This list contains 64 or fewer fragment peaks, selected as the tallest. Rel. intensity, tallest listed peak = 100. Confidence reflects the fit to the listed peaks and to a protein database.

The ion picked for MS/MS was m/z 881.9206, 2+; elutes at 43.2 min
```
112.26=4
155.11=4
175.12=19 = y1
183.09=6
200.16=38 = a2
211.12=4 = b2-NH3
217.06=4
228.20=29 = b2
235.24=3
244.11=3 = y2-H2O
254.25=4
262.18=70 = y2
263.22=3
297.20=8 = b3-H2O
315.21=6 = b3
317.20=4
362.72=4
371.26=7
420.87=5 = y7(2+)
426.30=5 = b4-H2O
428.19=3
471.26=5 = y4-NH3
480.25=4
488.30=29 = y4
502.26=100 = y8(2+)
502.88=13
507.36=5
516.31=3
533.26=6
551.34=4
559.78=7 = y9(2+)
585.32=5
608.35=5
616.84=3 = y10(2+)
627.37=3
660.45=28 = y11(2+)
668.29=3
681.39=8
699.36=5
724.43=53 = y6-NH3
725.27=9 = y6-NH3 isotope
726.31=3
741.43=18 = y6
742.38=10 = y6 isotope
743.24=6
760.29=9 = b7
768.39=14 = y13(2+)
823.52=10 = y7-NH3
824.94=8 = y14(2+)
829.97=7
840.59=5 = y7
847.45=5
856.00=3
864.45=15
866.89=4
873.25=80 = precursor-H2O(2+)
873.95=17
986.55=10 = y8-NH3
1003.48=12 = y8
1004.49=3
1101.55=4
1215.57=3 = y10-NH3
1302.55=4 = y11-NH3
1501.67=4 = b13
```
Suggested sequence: NLSESNDYVPRPESR, 99%
Formula: C73H115N23O28; Calculated mass: 1761.8282 Da; Precursor mass error: -0.9 ppm; Matched intensity: 77%; Backbone bonds with an ion: 12 of 14; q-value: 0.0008; Residues the ladder does not order: P10-R11, P12-E13

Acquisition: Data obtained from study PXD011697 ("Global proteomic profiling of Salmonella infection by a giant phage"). Material from Salmonella phage SPN3US was analysed. The sample: material: cells; medium: M9CA medium with glucose. Enzyme: trypsin. Spectra were acquired on Orbitrap Fusion Lumos. Fragments were measured at unit resolution, so match them within 0.5 m/z.